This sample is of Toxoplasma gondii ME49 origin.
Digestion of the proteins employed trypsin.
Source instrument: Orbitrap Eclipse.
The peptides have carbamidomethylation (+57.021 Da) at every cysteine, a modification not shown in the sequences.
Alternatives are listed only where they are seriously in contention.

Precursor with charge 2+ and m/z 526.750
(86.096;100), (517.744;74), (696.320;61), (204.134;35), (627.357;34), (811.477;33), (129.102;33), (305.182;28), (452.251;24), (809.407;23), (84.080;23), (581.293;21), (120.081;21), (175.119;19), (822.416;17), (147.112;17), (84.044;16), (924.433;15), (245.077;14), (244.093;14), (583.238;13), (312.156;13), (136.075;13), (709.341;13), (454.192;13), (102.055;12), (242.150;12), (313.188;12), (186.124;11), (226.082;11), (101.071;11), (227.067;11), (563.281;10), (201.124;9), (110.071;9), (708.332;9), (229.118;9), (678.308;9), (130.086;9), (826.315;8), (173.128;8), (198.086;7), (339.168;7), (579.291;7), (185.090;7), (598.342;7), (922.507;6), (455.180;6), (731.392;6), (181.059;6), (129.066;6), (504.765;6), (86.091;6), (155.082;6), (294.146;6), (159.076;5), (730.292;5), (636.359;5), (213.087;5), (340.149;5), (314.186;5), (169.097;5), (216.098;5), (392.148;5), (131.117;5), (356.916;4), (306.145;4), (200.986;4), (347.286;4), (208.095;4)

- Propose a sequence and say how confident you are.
  QDIDEFTGK (confidence 0.99)

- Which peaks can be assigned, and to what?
  84.044: imm. E-H2O; 84.080: imm. K-NH3; 86.096: imm. L/I; 101.071: a1; 102.055: imm. E; 120.081: imm. F; 129.102: y1-H2O; 130.086: y1-NH3; 147.112: y1; 159.076: int TG; 186.124: y2-H2O; 201.124: int DI-CO; 204.134: y2; 216.098: a2; 226.082: b2-H2O; 227.067: b2-NH3; 229.118: int DI; 244.093: b2; 245.077: int DE; 305.182: y3; 306.145: int FTG; 339.168: b3-H2O; 340.149: b3-NH3; 392.148: int DEF; 452.251: y4; 454.192: b4-H2O; 455.180: b4-NH3; 517.744: precursor-H2O++; 563.281: y5-H2O; 581.293: y5; 583.238: b5-H2O; 678.308: y6-H2O; 696.320: y6; 809.407: y7; 924.433: y8

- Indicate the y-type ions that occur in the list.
  y1, y2, y3, y4, y5, y6, y7 and y8.